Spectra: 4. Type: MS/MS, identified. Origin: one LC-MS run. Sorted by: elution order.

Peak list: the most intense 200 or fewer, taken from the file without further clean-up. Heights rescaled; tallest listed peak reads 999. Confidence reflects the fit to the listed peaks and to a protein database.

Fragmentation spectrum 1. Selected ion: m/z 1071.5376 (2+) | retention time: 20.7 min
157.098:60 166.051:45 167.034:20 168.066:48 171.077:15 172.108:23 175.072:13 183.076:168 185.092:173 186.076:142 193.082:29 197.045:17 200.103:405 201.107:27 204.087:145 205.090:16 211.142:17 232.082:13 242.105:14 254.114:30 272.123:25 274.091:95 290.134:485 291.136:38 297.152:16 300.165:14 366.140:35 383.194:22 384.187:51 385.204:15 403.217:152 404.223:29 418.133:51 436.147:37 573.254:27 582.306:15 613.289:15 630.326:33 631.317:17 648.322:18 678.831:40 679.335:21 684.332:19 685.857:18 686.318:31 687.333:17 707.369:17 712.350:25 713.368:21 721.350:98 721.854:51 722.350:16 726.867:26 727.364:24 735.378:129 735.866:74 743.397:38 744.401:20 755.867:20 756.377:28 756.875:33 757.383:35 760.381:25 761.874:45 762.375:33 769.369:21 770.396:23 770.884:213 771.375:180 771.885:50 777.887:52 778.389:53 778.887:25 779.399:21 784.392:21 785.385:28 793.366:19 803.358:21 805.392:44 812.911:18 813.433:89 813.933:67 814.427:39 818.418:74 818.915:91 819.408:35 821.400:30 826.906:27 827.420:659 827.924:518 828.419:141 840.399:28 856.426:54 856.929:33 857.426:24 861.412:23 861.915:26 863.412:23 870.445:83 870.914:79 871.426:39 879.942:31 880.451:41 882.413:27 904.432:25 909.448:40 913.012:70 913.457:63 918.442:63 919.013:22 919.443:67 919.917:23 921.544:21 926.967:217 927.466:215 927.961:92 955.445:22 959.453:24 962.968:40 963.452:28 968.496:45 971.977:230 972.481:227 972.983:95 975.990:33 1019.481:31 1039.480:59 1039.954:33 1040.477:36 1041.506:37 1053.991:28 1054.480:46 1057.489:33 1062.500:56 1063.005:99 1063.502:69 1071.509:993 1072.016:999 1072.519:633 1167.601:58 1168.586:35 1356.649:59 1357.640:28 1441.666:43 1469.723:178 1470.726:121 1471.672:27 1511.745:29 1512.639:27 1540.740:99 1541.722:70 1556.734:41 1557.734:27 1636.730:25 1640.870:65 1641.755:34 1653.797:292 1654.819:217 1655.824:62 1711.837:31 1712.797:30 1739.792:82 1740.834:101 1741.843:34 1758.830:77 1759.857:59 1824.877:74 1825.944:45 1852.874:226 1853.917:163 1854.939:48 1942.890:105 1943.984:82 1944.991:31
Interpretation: AQPSPTTERAKSQEEVLPSS (0.90)
Annotated peaks: 172.108: a2, 175.072: y2-H2O, 183.076: b2-NH3, 193.082: y2, 200.103: b2, 201.107: b2 iso1, 272.123: y3-H2O, 290.134: y3, 291.136: y3 iso1, 297.152: b3, 383.194: int(PSPT), 384.187: b4, 385.204: y4-H2O, 403.217: y4, 404.223: y4 iso1, 631.317: y6, 756.377: b14(2+), 756.875: b14(2+) iso1, 757.383: b14(2+) iso2, 760.381: y7, 861.412: b16-H2O(2+), 861.915: b16-H2O(2+) iso1, 870.445: b16(2+), 871.426: y16-NH3(2+), 879.942: y16(2+), 880.451: y16(2+) iso1, 918.442: b17-NH3(2+), 926.967: b17(2+), 927.466: b17(2+) iso1, 927.961: b17(2+) iso2, 962.968: y18-H2O(2+), 968.496: b9, 971.977: y18(2+), 972.481: y18(2+) iso1, 972.983: y18(2+) iso2, 1063.005: precursor-NH3(2+), 1063.502: precursor-NH3(2+) iso1, 1167.601: b11, 1511.745: b14

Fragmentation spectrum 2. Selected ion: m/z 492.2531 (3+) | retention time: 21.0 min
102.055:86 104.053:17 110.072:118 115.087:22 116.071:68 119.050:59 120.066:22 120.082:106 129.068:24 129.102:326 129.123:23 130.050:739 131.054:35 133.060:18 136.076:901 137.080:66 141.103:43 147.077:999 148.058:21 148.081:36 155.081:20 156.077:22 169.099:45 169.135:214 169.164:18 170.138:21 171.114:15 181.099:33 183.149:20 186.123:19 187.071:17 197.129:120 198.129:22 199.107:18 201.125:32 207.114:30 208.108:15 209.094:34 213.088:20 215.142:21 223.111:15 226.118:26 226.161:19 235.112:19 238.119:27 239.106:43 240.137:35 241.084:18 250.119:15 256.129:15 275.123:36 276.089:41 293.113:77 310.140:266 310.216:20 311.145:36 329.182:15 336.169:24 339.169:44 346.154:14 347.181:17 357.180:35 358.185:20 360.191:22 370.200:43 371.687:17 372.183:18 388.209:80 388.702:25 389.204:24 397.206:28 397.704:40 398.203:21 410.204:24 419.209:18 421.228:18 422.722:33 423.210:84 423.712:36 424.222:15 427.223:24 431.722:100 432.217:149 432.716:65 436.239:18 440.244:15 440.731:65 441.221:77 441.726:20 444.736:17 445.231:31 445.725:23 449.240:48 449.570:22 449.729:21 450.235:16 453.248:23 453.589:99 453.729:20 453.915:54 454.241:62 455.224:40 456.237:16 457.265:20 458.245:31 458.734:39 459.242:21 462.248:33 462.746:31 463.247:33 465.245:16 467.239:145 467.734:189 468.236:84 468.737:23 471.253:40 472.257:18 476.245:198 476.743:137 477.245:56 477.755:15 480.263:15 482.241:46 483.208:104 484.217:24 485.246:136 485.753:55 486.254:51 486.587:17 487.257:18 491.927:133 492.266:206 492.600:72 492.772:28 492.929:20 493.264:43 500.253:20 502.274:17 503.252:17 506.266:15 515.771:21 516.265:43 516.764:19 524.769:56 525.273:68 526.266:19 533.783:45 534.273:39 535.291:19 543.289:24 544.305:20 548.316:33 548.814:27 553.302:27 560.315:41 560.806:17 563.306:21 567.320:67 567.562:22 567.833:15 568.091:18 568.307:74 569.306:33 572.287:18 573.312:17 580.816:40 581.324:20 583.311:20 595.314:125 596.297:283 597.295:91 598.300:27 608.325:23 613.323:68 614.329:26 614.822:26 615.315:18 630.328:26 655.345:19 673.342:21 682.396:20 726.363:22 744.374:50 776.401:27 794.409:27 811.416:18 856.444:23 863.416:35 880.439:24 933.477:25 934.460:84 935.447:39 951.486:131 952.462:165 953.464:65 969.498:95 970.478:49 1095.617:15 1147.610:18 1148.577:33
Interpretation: QPHHIPTSAPVYQ (0.99)
Annotated peaks: 110.072: imm(H), 130.050: y1-NH3, 131.054: y1-NH3 iso1, 136.076: imm(Y), 137.080: imm(Y) iso1, 141.103: int(AP-CO), 147.077: y1, 148.081: y1 iso1, 169.099: int(AP), 169.135: int(PV-CO), 170.138: int(PV-CO) iso1, 171.114: int(PT-CO), 181.099: int(PT-H2O), 197.129: int(PV), 199.107: int(PT), 208.108: b2-H2O, 209.094: b2-NH3, 226.118: b2, 238.119: int(SAP-H2O), 256.129: int(SAP), 275.123: int(HH), 293.113: y2-NH3, 310.140: y2, 311.145: y2 iso1, 346.154: b3-NH3, 347.181: b6-NH3(2+), 360.191: int(PVY), 388.209: int(HHI), 397.206: b7-H2O(2+), 397.704: b7-NH3(2+), 398.203: b7-NH3(2+) iso1, 440.731: b8-H2O(2+), 441.221: b8-NH3(2+), 441.726: b8-NH3(2+) iso1, 449.570: y12(3+), 449.729: b8(2+), 450.235: b8(2+) iso1, 476.245: b9-H2O(2+), 476.743: b9-H2O(2+) iso1, 477.245: b9-H2O(2+) iso2, 483.208: b4-NH3, 485.246: b9(2+), 506.266: y4, 524.769: b10-H2O(2+), 525.273: b10-H2O(2+) iso1, 533.783: b10(2+), 553.302: int(PTSAPV), 583.311: b11(2+), 595.314: b5-H2O, 596.297: b5-NH3, 597.295: b5-NH3 iso1, 598.300: b5-NH3 iso2, 613.323: b5, 614.329: b5 iso1, 794.409: b7-NH3, 811.416: b7, 880.439: b8-H2O, 951.486: b9-H2O, 952.462: b9-NH3, 953.464: b9-NH3 iso1, 969.498: b9, 1147.610: b11-H2O, 1148.577: b11-NH3

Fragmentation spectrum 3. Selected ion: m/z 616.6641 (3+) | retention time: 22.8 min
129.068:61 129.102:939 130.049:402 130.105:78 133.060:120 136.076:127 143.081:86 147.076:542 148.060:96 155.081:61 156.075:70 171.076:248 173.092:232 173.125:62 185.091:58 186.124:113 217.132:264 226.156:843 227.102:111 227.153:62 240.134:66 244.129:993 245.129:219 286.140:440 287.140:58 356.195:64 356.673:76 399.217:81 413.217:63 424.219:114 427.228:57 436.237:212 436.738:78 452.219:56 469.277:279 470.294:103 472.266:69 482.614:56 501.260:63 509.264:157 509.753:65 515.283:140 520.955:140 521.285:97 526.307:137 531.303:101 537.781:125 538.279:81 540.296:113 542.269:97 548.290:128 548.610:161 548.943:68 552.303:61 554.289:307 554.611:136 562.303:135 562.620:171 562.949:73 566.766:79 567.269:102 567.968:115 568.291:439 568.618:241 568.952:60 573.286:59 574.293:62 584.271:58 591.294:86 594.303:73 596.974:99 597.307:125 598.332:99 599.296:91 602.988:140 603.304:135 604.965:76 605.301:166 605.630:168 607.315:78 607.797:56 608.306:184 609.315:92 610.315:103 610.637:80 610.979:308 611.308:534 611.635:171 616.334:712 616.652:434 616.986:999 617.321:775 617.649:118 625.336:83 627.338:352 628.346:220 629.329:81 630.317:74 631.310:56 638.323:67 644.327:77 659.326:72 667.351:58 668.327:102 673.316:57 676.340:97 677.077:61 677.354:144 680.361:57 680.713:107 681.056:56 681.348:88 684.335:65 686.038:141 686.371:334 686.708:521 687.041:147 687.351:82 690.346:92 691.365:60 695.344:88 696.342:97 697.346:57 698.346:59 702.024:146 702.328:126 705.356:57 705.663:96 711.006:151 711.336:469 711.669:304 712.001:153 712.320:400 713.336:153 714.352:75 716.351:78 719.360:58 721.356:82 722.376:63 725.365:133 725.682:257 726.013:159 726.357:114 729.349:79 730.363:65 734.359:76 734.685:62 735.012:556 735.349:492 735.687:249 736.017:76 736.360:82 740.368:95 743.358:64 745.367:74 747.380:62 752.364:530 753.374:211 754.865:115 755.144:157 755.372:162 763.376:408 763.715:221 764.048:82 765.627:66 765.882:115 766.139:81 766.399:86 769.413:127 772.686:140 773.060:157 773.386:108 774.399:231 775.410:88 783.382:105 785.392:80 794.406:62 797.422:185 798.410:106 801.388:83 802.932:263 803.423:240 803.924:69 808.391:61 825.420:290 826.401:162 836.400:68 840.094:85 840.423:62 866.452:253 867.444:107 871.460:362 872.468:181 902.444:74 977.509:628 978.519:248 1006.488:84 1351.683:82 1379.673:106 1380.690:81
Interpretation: (-17.03)-QSGPVRSGPKPFSAPKPQ (0.99)
Annotated peaks: 130.049: y1-NH3, 147.076: y1, 171.076: a2, 227.102: y2-NH3, 244.129: y2, 424.219: a5, 427.228: y8-H2O(2+), 436.237: y8(2+), 436.738: y8(2+) iso1, 452.219: b5, 469.277: y4, 537.781: b11(2+), 538.279: b11(2+) iso1, 540.296: y10-NH3(2+), 591.294: b6-NH3, 608.306: b6, 609.315: b6 iso1, 610.315: y6-NH3, 610.979: precursor-NH3(3+), 611.308: b12(2+), 627.338: y6, 628.346: int(PKPFSA), 667.351: a7, 681.348: b14-H2O(2+), 690.346: b14(2+), 695.344: b7, 730.363: b15-NH3(2+), 734.359: b8-H2O, 752.364: b8, 753.374: b8 iso1, 774.399: y7, 794.406: b16-NH3(2+), 802.932: b16(2+), 871.460: y8, 872.468: y8 iso1, 977.509: b10, 978.519: b10 iso1, 1379.673: b14

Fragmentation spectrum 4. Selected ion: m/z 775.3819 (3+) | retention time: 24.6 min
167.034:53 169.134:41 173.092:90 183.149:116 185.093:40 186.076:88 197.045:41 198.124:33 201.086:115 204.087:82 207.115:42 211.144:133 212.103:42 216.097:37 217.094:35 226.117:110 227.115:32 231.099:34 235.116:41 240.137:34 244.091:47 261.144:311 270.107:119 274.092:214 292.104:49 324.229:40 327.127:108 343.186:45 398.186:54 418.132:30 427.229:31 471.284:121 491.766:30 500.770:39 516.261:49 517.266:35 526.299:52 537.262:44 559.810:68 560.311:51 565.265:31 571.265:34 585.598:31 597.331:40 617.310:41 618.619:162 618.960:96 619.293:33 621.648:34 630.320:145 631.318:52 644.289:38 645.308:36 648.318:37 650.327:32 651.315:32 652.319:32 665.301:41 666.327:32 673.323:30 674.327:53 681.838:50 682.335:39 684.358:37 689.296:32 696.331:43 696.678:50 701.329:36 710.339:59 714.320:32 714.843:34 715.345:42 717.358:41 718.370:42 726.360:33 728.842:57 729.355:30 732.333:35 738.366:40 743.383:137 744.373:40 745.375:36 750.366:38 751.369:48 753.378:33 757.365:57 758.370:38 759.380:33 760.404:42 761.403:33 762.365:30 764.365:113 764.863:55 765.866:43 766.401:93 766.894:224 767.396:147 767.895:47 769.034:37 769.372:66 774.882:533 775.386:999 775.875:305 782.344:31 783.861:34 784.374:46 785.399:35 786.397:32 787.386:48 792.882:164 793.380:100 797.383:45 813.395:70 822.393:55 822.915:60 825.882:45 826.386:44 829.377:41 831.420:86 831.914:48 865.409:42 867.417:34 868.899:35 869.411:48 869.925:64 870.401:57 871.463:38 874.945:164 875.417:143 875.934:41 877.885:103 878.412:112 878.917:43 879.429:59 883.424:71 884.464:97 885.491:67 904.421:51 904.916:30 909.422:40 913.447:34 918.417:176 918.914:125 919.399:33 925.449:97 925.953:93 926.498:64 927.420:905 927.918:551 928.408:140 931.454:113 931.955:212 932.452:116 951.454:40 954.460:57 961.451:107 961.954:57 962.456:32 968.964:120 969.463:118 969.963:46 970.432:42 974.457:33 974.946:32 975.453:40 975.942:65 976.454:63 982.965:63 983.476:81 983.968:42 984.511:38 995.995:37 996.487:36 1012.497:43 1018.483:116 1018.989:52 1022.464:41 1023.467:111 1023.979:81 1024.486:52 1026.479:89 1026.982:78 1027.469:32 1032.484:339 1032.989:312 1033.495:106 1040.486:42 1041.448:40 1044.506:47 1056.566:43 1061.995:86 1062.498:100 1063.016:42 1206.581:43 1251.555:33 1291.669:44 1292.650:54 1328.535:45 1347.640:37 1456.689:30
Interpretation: VPNSKASEAKEGEEAGPGDPLLE (0.99)
Annotated peaks: 169.134: a2, 212.103: int(GPG), 226.117: int(AGP), 261.144: y2, 270.107: int(PGD), 324.229: int(PLL), 327.127: int(GPGD), 427.229: int(PNSK), 471.284: y4, 526.299: b5, 597.331: b6, 684.358: b7, 728.842: b14(2+), 764.365: b15(2+), 764.863: b15(2+) iso1, 769.372: precursor-H2O(3+), 783.861: b16-H2O(2+), 784.374: b16-NH3(2+), 792.882: b16(2+), 793.380: b16(2+) iso1, 813.395: b8, 867.417: b9-NH3, 869.925: b18(2+), 884.464: b9, 918.417: b19-H2O(2+), 918.914: b19-H2O(2+) iso1, 927.420: b19(2+), 927.918: b19(2+) iso1, 975.942: b20(2+), 1032.484: b21(2+), 1032.989: b21(2+) iso1, 1033.495: b21(2+) iso2, 1456.689: b14

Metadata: The sample comes from Homo sapiens. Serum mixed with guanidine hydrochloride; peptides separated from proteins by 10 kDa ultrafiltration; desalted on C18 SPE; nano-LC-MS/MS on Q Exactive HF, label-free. The sample: material: blood serum; clinical group: healthy; extract: endogenous peptides (below 10 kDa ultrafiltrate, C18 desalted). Protease treatment was omitted before the peptides were measured. Run on Q Exactive HF.